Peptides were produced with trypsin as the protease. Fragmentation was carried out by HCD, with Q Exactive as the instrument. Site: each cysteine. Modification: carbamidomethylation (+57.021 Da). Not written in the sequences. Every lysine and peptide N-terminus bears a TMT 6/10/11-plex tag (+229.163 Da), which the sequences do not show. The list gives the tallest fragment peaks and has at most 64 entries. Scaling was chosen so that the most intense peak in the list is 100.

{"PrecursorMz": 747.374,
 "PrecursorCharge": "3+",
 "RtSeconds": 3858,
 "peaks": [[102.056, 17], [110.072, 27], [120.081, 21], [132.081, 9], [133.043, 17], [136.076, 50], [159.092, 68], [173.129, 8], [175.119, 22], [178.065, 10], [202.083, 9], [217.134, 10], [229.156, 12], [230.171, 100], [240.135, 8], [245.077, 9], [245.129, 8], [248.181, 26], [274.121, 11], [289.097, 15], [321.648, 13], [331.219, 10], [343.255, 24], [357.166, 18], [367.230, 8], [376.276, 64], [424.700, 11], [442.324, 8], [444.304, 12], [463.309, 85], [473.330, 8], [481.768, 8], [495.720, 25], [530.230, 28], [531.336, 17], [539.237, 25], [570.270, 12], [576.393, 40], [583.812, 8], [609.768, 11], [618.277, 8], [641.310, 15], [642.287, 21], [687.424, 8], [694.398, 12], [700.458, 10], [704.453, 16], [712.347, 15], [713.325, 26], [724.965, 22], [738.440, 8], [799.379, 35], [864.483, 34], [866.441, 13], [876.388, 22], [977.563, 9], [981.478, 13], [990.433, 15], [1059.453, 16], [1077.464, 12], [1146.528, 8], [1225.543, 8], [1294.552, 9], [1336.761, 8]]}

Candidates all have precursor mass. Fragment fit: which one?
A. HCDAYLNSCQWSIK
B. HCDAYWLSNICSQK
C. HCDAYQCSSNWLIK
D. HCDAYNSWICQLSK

Answer: D
Tally of matched b and y ions: 8 for A, 8 for B, 7 for C and 16 for D.

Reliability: confident
Assigned peaks:
mz,ion
110.072,imm. H
133.043,imm. C(cam)
136.076,imm. Y
159.092,imm. W
202.083,int(NS)
230.171,whole tag
274.121,int(SW)
289.097,int(CQ)
321.648,b3++
357.166,b4++
367.230,b1
376.276,y1
463.309,y2
495.720,b6++
530.230,b7-H2O++
539.237,b7++
576.393,y3
642.287,b3
687.424,y4-NH3
704.453,y4
713.325,b4
864.483,y5
876.388,b5
977.563,y6
990.433,b6
1059.453,b7-H2O
1077.464,b7